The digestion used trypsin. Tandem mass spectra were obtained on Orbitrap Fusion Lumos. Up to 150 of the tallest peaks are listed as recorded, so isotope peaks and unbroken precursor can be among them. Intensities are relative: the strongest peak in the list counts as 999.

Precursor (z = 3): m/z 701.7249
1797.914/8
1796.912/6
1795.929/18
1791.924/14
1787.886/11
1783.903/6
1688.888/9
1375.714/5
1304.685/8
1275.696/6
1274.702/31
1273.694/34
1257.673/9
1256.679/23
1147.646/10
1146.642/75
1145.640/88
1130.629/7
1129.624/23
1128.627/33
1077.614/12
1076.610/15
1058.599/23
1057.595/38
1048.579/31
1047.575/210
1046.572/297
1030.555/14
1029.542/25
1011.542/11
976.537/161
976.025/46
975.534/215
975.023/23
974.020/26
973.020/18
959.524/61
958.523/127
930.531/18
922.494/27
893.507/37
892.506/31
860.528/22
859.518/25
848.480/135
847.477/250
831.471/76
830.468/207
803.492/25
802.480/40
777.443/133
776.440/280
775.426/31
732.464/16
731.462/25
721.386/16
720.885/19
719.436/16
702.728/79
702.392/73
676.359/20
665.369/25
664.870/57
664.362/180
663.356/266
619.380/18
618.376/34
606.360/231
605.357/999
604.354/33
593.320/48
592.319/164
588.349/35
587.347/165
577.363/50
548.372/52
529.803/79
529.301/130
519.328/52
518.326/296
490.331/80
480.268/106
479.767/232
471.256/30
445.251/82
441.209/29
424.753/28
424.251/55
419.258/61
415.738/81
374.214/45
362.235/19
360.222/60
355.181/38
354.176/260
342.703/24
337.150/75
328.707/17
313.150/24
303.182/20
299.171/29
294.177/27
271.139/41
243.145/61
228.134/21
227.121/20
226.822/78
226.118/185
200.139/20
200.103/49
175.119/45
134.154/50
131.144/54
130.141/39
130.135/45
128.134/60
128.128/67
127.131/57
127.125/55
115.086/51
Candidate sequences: {"(+304.21)-GGVSPQQVAQAIAFAQAR": "secure, 99%"}
Modifications: a TMTpro tag on the N-terminus | Formula: C86[13C]7H152N26[15N]2O27 | Calculated mass: 2102.1557 Da | Mass error: -1.4 ppm | Intensity explained: 76% | Measured neutral mass: 2102.153 Da
What each peak is:
175.119,y1 +R
374.214,y3 +QA
445.251,y4 +A
592.319,y5 +F
663.356,y6 +A
776.440,y7 +I
847.477,y8 +A
975.534,y9 +Q
1046.572,y10 +A
1145.640,y11 +V
1273.694,y12 +Q
362.235,b1 +(+304.21)-G
419.258,b2 +G
518.326,b3 +V
605.357,b4 +S
830.468,b6 +PQ
958.523,b7 +Q
1057.595,b8 +V
1128.627,b9 +A
1256.679,b10 +Q
1029.542,y10-NH3
587.347,b4-H2O
490.331,a3
577.363,a4
930.531,a7
200.103,int AQ
200.139,int QV-CO
226.118,int PQ
228.134,int QV
271.139,int AQA
299.171,int QVA
313.150,int SPQ
354.176,int PQQ
441.209,int SPQQ
127.125,reporter
127.131,reporter
128.128,reporter
128.134,reporter
130.135,reporter
130.141,reporter
131.144,reporter
134.154,reporter
227.121,int PQ 13C
355.181,int PQQ 13C
519.328,b3 13C
588.349,b4-H2O 13C
593.320,y5 13C
606.360,b4 13C
664.362,y6 13C
665.369,y6 13C2
777.443,y7 13C
831.471,b6 13C
848.480,y8 13C
959.524,b7 13C
976.537,y9 13C
1047.575,y10 13C
1048.579,y10 13C2
1058.599,b8 13C
1129.624,b9 13C
1130.629,b9 13C2
1146.642,y11 13C
1147.646,y11 13C2
1257.673,b10 13C
1274.702,y12 13C
1275.696,y12 13C2